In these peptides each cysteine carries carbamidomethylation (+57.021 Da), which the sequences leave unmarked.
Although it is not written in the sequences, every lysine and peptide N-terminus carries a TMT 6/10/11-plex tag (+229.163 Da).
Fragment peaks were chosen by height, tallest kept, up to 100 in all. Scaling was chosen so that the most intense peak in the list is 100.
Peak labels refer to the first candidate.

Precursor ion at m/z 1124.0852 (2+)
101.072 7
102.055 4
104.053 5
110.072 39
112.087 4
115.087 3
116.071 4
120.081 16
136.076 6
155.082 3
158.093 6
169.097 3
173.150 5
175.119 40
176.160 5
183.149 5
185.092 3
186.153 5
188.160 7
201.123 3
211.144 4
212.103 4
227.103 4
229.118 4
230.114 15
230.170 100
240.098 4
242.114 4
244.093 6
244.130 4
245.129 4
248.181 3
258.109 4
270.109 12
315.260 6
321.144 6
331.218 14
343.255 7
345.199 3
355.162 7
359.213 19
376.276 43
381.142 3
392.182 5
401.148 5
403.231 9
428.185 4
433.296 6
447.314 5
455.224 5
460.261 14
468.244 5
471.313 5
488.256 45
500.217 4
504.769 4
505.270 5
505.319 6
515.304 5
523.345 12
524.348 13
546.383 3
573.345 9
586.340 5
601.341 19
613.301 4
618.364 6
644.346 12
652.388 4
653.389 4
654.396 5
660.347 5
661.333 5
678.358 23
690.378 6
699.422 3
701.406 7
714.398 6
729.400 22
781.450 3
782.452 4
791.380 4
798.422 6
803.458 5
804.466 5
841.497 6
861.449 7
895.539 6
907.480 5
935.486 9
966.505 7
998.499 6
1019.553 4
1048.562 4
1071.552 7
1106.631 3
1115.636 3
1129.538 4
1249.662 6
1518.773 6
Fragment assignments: 175.119 y1, 403.231 y3, 678.358 y5, 1019.553 y8, 1249.662 y10, 1518.773 y13, 359.213 b1, 488.256 b2, 601.341 b3, 729.400 b4, 998.499 b7, 1129.538 b8, 158.093 y1-NH3, 660.347 y5-H2O, 661.333 y5-NH3, 331.218 a1, 460.261 a2, 573.345 a3, 701.406 a4, 270.109 int PGD, 401.148 int PGDM, 468.244 int EIQP, 500.217 int PGDMV, 613.301 int PGDMVI, 101.072 Q immonium, 102.055 E immonium, 104.053 M immonium, 112.087 R-NH3 immonium, 120.081 F immonium, 230.170 tag ion
ID: EEIQPGDMVIIDQFIDR - 0.99
Precursor error: +4.6 ppm; Cleavages seen: 10 of 16; Taxon: Mus musculus

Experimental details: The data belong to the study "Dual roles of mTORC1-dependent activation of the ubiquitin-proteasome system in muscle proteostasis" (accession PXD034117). Taxonomy: Mus musculus. Sample details: material: skeletal muscle. The digesting enzyme was trypsin. Spectra from Q Exactive HF.